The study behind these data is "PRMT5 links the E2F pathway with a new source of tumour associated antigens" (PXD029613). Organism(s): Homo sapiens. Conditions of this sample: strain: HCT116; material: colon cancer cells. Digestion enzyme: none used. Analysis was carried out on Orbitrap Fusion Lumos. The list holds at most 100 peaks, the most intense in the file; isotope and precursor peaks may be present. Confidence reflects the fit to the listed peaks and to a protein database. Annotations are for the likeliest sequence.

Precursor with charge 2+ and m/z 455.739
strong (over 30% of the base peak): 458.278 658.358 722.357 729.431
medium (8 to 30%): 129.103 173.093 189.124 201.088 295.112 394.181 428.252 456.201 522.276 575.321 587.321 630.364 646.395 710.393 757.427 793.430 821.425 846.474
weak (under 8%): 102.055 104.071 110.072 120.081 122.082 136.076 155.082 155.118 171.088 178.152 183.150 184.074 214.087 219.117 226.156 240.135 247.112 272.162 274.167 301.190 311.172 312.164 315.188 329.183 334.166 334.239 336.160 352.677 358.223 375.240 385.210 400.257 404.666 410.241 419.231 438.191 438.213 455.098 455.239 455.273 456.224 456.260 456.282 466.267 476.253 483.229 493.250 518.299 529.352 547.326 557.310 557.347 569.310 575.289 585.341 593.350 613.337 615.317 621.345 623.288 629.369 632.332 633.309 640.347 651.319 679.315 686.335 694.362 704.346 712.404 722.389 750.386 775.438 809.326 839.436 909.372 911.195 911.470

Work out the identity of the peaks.
102.06 imm. E; 120.08 imm. F; 173.09 a2; 189.12 y2; 201.09 b2; 272.16 y3-CH4SO; 301.19 a3; 311.17 b3-H2O; 329.18 b3; 336.16 y3; 352.68 b6-H2O++; 375.24 internal-KVF; 394.18 internal-VFM[+15.9949]; 400.26 a4; 410.24 b4-H2O; 419.23 y4-CH4SO; 428.25 b4; 483.23 y4; 493.25 internal-VFM[+15.9949]V; 518.30 y5-CH4SO; 522.28 internal-KVFM[+15.9949]; 547.33 a5; 557.31 b5-H2O; 575.32 b5; 646.40 y6-CH4SO; 658.36 b6-CH4SO; 694.36 a6; 704.35 b6-H2O; 710.39 y6; 722.36 b6; 757.43 b7-CH4SO; 775.44 y7-CH4SO; 793.43 a7; 821.43 b7; 839.44 y7

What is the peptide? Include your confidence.
AEKVFM[+15.9949]VA (near certain)

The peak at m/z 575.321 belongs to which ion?
The ion b5 gives the peak at m/z 575.321; it corresponds to the first 5 residues (AEKVF), charge 1+.

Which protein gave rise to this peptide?
Mitochondrial potassium channel (CCDC51, Q96ER9), residues 105 to 112.

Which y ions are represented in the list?
y2, y3, y4, y6 and y7.

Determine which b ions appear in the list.
b2, b3, b4, b5, b6 and b7.